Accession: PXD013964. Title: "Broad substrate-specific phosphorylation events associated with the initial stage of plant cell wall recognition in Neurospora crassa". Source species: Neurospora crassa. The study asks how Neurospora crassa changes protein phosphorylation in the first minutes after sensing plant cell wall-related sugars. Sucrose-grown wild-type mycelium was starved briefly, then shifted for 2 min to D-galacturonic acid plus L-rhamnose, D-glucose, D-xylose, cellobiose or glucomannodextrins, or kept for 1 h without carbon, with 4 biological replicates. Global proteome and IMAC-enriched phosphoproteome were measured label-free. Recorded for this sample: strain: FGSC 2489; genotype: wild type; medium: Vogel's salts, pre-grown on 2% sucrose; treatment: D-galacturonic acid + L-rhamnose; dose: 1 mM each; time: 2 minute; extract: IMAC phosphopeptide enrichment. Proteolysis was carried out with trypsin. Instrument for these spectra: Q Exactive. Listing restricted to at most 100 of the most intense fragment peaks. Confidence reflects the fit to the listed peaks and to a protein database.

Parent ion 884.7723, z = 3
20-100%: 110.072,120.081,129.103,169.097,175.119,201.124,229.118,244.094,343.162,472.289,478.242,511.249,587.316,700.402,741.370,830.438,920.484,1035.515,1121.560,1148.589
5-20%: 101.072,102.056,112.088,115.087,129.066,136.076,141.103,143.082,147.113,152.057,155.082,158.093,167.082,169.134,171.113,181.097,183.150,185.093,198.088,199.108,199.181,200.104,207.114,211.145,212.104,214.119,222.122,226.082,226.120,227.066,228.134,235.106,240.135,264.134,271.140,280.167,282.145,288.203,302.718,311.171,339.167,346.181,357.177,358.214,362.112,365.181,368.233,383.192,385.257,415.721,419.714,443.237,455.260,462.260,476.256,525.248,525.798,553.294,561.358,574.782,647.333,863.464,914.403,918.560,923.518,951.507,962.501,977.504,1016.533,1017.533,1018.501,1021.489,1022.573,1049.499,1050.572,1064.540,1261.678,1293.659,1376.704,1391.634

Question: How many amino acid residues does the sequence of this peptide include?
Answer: Its length is 23 residues.

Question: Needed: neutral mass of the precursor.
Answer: 2651.295 Da [(m/z − 1.00728) × 3].

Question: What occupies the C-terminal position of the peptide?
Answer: Arginine [R].

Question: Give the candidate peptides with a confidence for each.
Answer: FSSRPPS(ph)PLVQDILDGYLDSPIR
Confidence: 0.98

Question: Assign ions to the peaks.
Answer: 175.119 [y1], 288.203 [y2], 385.257 [y3], 472.289 [y4], 587.316 [y5], 700.402 [y6], 863.464 [y7], 920.484 [y8], 1035.515 [y9], 1148.589 [y10], 1261.678 [y11], 1376.704 [y12], 235.106 [b2], 478.242 [b4], 1049.499 [b9], 525.248 [b9 2+], 574.782 [b10 2+], 1391.634 [b12], 158.093 [y1-NH3], 368.233 [y3-NH3], 455.260 [y4-NH3], 228.134 [y4-NH3 2+], 1018.501 [y9-NH3], 741.370 [b7-H3PO4], 419.714 [b8-H3PO4 2+], 951.507 [b9-H3PO4], 476.256 [b9-H3PO4 2+], 1050.572 [b10-H3PO4], 525.798 [b10-H3PO4 2+], 1293.659 [b12-H3PO4], 647.333 [b12-H3PO4 2+], 207.114 [a2], 1021.489 [a9], 167.082 [SP-H2O internal], 183.150 [PL-CO internal], 185.093 [SP internal], 201.124 [DI-CO internal], 211.145 [PL internal], 229.118 [DI internal], 244.094 [QD internal], 343.162 [VQD internal], 357.177 [QDI internal], 362.112 [PPS(ph) internal], 101.072 [imm(Q)], 112.088 [imm(R-NH3)], 120.081 [imm(F)], 136.076 [imm(Y)]